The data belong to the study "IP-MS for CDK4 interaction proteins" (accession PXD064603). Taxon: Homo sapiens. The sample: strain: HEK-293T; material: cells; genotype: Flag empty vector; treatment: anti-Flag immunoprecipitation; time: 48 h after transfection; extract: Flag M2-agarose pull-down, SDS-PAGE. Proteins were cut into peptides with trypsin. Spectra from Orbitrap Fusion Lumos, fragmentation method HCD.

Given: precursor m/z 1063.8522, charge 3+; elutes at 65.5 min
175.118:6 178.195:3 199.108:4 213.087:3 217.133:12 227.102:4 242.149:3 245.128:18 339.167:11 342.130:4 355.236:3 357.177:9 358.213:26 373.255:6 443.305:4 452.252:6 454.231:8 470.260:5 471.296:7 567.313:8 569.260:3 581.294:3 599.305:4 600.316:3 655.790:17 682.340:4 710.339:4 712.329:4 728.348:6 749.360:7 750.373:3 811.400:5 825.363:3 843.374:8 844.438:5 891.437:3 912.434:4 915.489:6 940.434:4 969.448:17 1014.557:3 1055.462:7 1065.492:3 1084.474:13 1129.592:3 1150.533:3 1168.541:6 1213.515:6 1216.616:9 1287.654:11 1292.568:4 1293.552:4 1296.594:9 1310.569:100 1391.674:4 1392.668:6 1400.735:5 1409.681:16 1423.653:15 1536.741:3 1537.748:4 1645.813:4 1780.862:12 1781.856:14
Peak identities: 175.118 (y1); 199.108 (int(PE-CO)); 213.087 (int(DP)); 217.133 (int(PF-CO)); 227.102 (int(PE)); 242.149 (int(QL)); 245.128 (int(PF)); 339.167 (b3-H2O); 342.130 (int(EDP)); 355.236 (int(LQL)); 357.177 (b3); 358.213 (int(LPF)); 373.255 (y3); 452.252 (b4-H2O); 454.231 (int(PDLQ)); 470.260 (b4); 471.296 (int(LPFL)); 567.313 (int(PDLQL)); 581.294 (b5-H2O); 599.305 (b5); 655.790 (y11^2); 710.339 (b6-H2O); 712.329 (y12^2); 728.348 (b6); 749.360 (y6); 825.363 (b7-H2O); 843.374 (b7); 912.434 (y7); 940.434 (b8); 969.448 (y8); 1055.462 (b9); 1084.474 (y9); 1150.533 (b10-H2O); 1168.541 (b10); 1213.515 (y10); 1292.568 (y11-H2O); 1293.552 (y11-NH3); 1296.594 (b11); 1310.569 (y11); 1391.674 (b12-H2O); 1392.668 (b12-NH3); 1409.681 (b12); 1423.653 (y12); 1536.741 (y13); 1537.748 (y13 13C); 1780.862 (y15); 1781.856 (y15 13C)
Possible peptides:
1) EVQLEEDPDLQLPFLLPEDGYSC[Propionamide]DVVR [0.70]